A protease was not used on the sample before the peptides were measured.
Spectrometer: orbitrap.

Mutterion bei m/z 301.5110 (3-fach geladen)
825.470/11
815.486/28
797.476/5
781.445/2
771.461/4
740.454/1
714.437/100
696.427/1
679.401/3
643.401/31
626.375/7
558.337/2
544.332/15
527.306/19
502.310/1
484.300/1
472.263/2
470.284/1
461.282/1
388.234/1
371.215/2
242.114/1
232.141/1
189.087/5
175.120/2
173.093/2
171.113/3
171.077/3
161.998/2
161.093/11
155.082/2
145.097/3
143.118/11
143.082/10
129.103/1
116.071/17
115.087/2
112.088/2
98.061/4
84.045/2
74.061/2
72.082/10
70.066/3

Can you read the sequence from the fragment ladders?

For the precursor at m/z 301.5110 in charge state 3+, the neutral mass is 901.511 Da.

Reading from the C-terminal end, the y series starts at water plus a proton (19.018):
y1 175.120: +156.102 = R
y2 232.141: +57.021 = G
y(n) 544.332: +312.191 = possibly R + R
y(n) 643.401: +99.069 = V
y(n) 714.437: +71.036 = A
y(n) 815.486: +101.049 = T
What remains between the final y ion and the whole peptide (MH+)? 87.03 = S

Putting the steps together: STAV[312.191 Da]GR. This is not a full sequence.

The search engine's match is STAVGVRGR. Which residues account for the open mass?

312.191: GVR, 312.191 by calculation
Calculated mass 901.509 Da; observed 901.511 Da.

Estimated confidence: 0.99
Peak identities: 72.082 is immonium V, 74.061 is immonium T, 112.088 is immonium R-17, 143.118 is int. AV-28, 145.097 is int. TA-28, 155.082 is int. TA-18, 161.093 is a2, 171.077 is b2-18, 171.113 is int. AV, 173.093 is int. TA, 175.120 is y1, 189.087 is b2, 232.141 is y2, 242.114 is b3-18, 371.215 is y3-17, 470.284 is y4-17, 527.306 is y5-17, 544.332 is y5, 626.375 is y6-17, 643.401 is y6, 714.437 is y7, 797.476 is y8-18, 815.486 is y8